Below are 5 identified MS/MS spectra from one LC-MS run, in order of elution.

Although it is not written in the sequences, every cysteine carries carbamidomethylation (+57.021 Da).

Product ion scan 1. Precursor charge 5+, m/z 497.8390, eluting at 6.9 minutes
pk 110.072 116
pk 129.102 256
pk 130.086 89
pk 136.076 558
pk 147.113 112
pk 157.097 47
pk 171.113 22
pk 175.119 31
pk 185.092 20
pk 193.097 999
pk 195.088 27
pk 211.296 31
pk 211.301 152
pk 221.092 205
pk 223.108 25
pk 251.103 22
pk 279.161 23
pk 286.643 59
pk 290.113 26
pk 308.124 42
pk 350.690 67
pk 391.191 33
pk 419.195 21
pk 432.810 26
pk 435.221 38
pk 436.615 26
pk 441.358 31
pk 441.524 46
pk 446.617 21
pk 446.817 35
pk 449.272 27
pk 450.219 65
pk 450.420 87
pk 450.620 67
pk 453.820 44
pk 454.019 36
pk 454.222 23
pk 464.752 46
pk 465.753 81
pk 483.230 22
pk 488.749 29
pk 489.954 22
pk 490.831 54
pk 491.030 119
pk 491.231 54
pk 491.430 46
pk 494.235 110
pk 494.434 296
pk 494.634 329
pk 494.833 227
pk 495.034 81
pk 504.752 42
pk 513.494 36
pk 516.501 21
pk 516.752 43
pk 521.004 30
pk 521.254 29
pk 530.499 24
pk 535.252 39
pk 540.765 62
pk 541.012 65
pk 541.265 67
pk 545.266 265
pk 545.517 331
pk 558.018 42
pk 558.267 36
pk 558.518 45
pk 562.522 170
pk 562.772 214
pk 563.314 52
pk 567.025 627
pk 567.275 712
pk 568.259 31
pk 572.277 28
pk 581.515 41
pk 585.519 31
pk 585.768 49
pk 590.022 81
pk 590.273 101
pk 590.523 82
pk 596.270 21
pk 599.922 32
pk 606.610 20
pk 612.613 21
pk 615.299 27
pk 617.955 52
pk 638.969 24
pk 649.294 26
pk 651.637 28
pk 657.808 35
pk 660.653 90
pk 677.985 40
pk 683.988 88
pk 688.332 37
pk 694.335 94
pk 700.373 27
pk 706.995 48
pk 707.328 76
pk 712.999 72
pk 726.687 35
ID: GYSPTHREEEYGKNHHNSSKK (confidence 90%)
From protein: Filaggrin (FLG, P20930)
Residues: 163-183
Order not fixed by the main ion series: G1-Y2, H6-H15, S18-K20
Fragment assignments: 147.113 y1 | 449.272 y4 | 563.314 y5 | 700.373 y6 | 350.690 y6^2+ | 660.653 y16^3+ | 694.335 y17^3+ | 726.687 y18^3+ | 453.820 y19^5+ | 221.092 b2 | 308.124 b3 | 129.102 y1-H2O | 130.086 y1-NH3 | 290.113 b3-H2O | 391.191 b7-H2O^2+ | 193.097 a2 | 494.235 prec-H2O^5+ | 494.434 prec-NH3^5+ | 110.072 imm(H) | 136.076 imm(Y) | 454.019 y19^5+ isotope | 454.222 y19^5+ 2nd isotope | 494.634 prec-NH3^5+ isotope | 494.833 prec-NH3^5+ 2nd isotope | 495.034 prec-NH3^5+ 3rd isotope

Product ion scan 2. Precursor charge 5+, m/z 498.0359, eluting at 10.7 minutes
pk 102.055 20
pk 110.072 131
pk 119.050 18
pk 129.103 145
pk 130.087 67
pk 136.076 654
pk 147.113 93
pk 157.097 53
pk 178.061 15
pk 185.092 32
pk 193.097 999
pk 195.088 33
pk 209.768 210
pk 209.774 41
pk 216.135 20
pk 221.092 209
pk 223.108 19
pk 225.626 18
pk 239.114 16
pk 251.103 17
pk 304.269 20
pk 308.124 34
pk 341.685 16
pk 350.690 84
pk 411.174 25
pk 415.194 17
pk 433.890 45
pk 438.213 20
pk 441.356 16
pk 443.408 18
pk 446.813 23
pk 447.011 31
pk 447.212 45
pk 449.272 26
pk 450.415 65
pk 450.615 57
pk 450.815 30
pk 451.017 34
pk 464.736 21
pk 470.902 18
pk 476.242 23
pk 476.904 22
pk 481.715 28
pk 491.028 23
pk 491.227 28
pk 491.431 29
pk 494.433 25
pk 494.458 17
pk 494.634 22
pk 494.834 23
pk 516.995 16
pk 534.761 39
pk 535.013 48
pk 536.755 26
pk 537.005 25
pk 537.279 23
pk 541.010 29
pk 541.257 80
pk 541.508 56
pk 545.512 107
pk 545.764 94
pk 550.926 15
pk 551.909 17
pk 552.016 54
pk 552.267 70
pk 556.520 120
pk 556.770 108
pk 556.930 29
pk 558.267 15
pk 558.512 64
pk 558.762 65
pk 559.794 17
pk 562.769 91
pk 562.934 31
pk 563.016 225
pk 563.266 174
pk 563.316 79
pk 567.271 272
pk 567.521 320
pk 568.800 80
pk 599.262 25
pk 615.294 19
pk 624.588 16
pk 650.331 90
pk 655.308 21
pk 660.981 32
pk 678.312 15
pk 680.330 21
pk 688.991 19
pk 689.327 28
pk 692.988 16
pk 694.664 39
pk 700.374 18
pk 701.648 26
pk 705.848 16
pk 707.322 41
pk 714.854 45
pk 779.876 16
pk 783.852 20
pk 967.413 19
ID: GYSPTHREEEYGKNHHNSSKK as its M+1 isotope (confidence 90%)
From protein: Filaggrin (FLG, P20930)
Residues: 163-183
Order not fixed by the main ion series: G1-Y2, P4-R7, G12-K13, N14-H15, S18-K20
Fragment assignments: 147.113 y1 | 449.272 y4 | 563.316 y5 | 700.374 y6 | 350.690 y6^2+ | 476.242 y8^2+ | 568.800 y10^2+ | 650.331 y11^2+ | 433.890 y11^3+ | 714.854 y12^2+ | 476.904 y12^3+ | 562.934 y14^3+ | 221.092 b2 | 308.124 b3 | 129.103 y1-H2O | 130.087 y1-NH3 | 216.135 y4-H2O^2+ | 341.685 y6-H2O^2+ | 559.794 y10-H2O^2+ | 705.848 y12-H2O^2+ | 193.097 a2 | 494.433 prec-NH3^5+ | 157.097 internal SP-CO | 185.092 internal SP | 223.108 internal YS-CO | 239.114 internal TH | 251.103 internal YS | 415.194 internal REE | 102.055 imm(E) | 110.072 imm(H) | 136.076 imm(Y) | 494.634 prec-NH3^5+ isotope | 494.834 prec-NH3^5+ 2nd isotope | 563.266 y14^3+ isotope

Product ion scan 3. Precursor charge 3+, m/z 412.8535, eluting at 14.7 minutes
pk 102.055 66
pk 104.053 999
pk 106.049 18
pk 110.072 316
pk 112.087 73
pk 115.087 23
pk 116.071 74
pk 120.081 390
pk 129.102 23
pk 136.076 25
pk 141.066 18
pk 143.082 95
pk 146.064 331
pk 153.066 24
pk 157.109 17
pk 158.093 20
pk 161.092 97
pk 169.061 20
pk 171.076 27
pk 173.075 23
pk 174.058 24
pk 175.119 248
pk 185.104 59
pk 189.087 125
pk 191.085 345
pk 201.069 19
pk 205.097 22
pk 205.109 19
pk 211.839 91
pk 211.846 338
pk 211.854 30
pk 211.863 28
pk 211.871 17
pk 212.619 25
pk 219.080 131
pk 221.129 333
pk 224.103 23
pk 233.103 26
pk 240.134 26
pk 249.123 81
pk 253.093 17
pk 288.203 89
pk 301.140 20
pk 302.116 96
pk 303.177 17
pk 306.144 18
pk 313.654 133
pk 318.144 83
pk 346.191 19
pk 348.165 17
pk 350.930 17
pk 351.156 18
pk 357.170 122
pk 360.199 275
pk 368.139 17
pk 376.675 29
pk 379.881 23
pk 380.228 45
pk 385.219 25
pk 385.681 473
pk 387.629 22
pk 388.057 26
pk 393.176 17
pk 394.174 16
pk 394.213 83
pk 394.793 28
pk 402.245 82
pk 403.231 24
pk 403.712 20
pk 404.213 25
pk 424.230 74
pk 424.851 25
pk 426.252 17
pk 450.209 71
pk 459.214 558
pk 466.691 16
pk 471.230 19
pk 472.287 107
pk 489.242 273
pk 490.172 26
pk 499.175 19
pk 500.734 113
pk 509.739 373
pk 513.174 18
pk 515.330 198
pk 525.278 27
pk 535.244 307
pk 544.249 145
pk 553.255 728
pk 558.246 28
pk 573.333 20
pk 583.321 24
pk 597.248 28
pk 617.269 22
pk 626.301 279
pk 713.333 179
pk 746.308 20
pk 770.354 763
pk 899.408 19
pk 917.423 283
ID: MSTFGSHEGQR (confidence 99%)
From protein: Transcription factor HIVEP2 (HIVEP2, P31629)
Residues: 36-46
Order not fixed by the main ion series: none
Fragment assignments: 175.119 y1 | 303.177 y2 | 360.199 y3 | 489.242 y4 | 626.301 y5 | 313.654 y5^2+ | 713.333 y6 | 357.170 y6^2+ | 770.354 y7 | 385.681 y7^2+ | 917.423 y8 | 459.214 y8^2+ | 509.739 y9^2+ | 553.255 y10^2+ | 219.080 b2 | 157.109 y1-H2O | 158.093 y1-NH3 | 471.230 y4-H2O | 348.165 y6-H2O^2+ | 376.675 y7-H2O^2+ | 899.408 y8-H2O | 450.209 y8-H2O^2+ | 500.734 y9-H2O^2+ | 544.249 y10-H2O^2+ | 201.069 b2-H2O | 302.116 b3-H2O | 191.085 a2 | 161.092 internal ST-CO | 171.076 internal ST-H2O | 189.087 internal ST | 205.097 internal FG | 221.129 internal TF-CO | 249.123 internal TF | 306.144 internal TFG | 393.176 internal STFG | 102.055 imm(E) | 104.053 imm(M) | 110.072 imm(H) | 112.087 imm(R-NH3) | 120.081 imm(F)

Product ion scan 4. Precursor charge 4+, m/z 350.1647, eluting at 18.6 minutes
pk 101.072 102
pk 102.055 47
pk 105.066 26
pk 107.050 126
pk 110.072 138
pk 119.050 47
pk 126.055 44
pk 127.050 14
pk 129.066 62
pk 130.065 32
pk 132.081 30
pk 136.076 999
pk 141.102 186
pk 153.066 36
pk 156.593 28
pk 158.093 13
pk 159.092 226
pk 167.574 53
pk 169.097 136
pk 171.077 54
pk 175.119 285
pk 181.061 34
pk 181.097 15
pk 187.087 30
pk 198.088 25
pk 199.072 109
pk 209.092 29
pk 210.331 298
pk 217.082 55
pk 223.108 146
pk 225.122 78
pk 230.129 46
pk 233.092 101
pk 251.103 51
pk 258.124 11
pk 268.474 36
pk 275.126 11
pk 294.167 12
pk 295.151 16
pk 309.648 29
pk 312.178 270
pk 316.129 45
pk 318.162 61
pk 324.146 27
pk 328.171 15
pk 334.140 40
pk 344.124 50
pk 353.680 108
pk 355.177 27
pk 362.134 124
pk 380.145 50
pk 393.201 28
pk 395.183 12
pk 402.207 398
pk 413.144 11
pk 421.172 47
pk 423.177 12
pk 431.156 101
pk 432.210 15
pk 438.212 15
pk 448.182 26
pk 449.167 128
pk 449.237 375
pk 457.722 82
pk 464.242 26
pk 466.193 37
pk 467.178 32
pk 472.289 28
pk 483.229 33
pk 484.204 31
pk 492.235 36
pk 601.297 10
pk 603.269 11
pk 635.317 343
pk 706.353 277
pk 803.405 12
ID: ESYSQPAWHHR (confidence 99%)
From protein: Zinc finger protein 106 (ZNF106, Q9H2Y7)
Residues: 115-125
Order not fixed by the main ion series: E1-S2
Fragment assignments: 175.119 y1 | 312.178 y2 | 156.593 y2^2+ | 449.237 y3 | 225.122 y3^2+ | 635.317 y4 | 318.162 y4^2+ | 706.353 y5 | 353.680 y5^2+ | 803.405 y6 | 402.207 y6^2+ | 268.474 y6^3+ | 217.082 b2 | 380.145 b3 | 467.178 b4 | 158.093 y1-NH3 | 294.167 y2-H2O | 295.151 y2-NH3 | 432.210 y3-NH3 | 309.648 y4-NH3^2+ | 457.722 y7-NH3^2+ | 199.072 b2-H2O | 362.134 b3-H2O | 449.167 b4-H2O | 102.055 a1 | 141.102 internal PA-CO | 169.097 internal PA | 223.108 internal SY-CO | 230.129 internal AW-CO | 233.092 internal SY-H2O | 251.103 internal SY | 258.124 internal AW | 275.126 internal HH | 324.146 internal WH | 355.177 internal PAW | 395.183 internal AWH | 466.193 internal SYSQ | 492.235 internal PAWH | 101.072 imm(Q) | 110.072 imm(H) | 136.076 imm(Y) | 159.092 imm(W)

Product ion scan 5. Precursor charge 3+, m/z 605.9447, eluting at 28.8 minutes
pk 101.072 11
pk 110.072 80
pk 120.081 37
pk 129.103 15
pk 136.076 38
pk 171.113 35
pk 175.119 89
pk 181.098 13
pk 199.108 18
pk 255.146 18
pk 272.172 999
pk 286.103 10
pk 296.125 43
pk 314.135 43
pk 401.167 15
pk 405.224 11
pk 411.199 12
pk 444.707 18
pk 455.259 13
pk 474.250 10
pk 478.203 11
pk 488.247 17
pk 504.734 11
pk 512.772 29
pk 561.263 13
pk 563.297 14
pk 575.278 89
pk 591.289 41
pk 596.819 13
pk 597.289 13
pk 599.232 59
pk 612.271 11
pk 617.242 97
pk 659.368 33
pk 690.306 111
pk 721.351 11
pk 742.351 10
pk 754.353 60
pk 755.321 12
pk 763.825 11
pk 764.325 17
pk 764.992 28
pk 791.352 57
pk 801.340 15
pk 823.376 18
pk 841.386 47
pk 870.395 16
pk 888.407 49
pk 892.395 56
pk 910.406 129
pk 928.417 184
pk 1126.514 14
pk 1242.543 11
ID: AN(+0.98)GPHLYSSPTDSTDPR (confidence 99%)
From protein: PHD finger protein 12 (PHF12, Q96QT6)
Residues: 547-563
Order not fixed by the main ion series: A1-H5, T14-D15
Fragment assignments: 175.119 y1 | 272.172 y2 | 488.247 y4 | 575.278 y5 | 690.306 y6 | 791.352 y7 | 888.407 y8 | 444.707 y8^2+ | 478.203 b5 | 591.289 b6 | 754.353 b7 | 841.386 b8 | 928.417 b9 | 1126.514 b11 | 255.146 y2-NH3 | 870.395 y8-H2O | 823.376 b8-H2O | 910.406 b9-H2O | 612.271 b12-H2O^2+ | 763.825 b15-H2O^2+ | 563.297 a6 | 171.113 internal PT-CO | 181.098 internal PT-H2O | 199.108 internal PT | 296.125 internal PTD-H2O | 314.135 internal PTD | 401.167 internal SPTD | 405.224 internal GPHL | 617.242 internal PTDSTD | 110.072 imm(H) | 136.076 imm(Y) | 764.325 b15-H2O^2+ isotope

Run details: organism=Homo sapiens. Sample conditions: strain: U2OS; material: cells; extract: SUMO-modified peptides enriched; method: Q Exactive HF, fractionated; fraction: fraction 2. The proteins had been digested by trypsin. These are HCD spectra.